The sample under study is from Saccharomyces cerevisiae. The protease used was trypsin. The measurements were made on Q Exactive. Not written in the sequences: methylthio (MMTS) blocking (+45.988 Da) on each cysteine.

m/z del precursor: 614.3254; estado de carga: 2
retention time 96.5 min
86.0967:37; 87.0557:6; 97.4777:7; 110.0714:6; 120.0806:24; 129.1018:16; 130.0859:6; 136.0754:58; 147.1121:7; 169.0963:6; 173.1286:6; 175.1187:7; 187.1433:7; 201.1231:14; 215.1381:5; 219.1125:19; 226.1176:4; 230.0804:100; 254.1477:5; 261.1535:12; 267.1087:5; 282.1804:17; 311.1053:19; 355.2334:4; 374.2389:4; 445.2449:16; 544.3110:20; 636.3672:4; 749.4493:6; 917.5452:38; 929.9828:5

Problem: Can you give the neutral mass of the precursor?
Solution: M = (m/z − 1.00728) × 2 = 1226.636 Da.

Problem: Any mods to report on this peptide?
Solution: The answer is yes: oxidation on M2.

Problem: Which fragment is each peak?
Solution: [(86.10, "imm(L/I)"), (87.06, "imm(N)"), (129.10, "y1-H2O"), (130.09, "y1-NH3"), (136.08, "imm(Y)"), (147.11, "y1"), (261.15, "y2"), (282.18, "int(PAI)"), (311.11, "b2"), (374.24, "y3"), (445.24, "int(PAIY)"), (544.31, "int(PAIYV)"), (636.37, "y5"), (749.45, "y6"), (917.55, "y8")]

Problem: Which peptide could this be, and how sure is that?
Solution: YM[Oxidation]PAIYVLNK
Confidence in the match: 99%

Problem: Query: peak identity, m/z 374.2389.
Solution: Peak at m/z 374.2389, assigned y3: the last 3 residues (LNK), charge 1+.

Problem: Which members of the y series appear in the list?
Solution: y1, y2, y3, y5, y6 and y8.

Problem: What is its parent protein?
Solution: Ribosome-interacting GTPase 1 (RBG1, P39729), residues 242 to 251.